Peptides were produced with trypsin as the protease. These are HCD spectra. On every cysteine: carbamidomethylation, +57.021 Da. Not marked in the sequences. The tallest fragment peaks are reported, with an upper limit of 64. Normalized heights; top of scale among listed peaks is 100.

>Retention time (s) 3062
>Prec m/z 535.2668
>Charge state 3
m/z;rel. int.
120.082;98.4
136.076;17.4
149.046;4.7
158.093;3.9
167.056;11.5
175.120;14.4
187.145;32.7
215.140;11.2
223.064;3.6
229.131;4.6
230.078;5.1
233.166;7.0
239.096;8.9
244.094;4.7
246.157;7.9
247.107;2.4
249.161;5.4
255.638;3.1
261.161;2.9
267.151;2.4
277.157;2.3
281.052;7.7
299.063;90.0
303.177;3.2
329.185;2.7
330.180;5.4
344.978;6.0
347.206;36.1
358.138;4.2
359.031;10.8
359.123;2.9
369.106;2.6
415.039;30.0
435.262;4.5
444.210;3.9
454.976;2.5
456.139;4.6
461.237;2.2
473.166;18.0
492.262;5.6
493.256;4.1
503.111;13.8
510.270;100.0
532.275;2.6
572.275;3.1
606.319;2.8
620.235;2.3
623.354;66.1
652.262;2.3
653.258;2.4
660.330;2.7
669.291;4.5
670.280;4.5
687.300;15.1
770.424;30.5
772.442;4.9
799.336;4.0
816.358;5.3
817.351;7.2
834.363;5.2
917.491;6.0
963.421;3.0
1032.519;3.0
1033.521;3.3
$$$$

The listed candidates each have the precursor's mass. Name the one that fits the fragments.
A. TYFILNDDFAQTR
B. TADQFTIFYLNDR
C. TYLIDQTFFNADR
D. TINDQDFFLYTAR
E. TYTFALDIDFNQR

Candidate D: TINDQDFFLYTAR. Matched b and y ions by option: 1 for A, 1 for B, 2 for C, 15 for D and 2 for E.

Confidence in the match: 99%
Marked peaks: y(1)+ 175.12; y(2)+ 246.16; y(3)+ 347.21; y(4)+ 510.27; y(4)++ 255.64; y(5)+ 623.35; y(6)+ 770.42; y(7)+ 917.49; y(8)+ 1032.52; b(2)+ 215.14; b(3)+ 329.19; b(4)+ 444.21; b(5)+ 572.28; b(6)+ 687.30; b(7)+ 834.36; y(1)-NH3+ 158.09; y(2)-NH3+ 229.13; y(3)-NH3+ 330.18; y(4)-H2O+ 492.26; y(5)-H2O++ 303.18; b(6)-H2O+ 669.29; b(7)-H2O+ 816.36; b(8)-H2O+ 963.42; a(2)+ 187.15; internal ND 230.08; internal FL-CO 233.17; internal DQ 244.09; internal LY-CO 249.16; internal FL 261.16; internal LY 277.16; internal NDQ 358.14; internal DQD 359.12; internal NDQD 473.17; imm(F) 120.08; imm(Y) 136.08; y(8)+ iso1 1033.52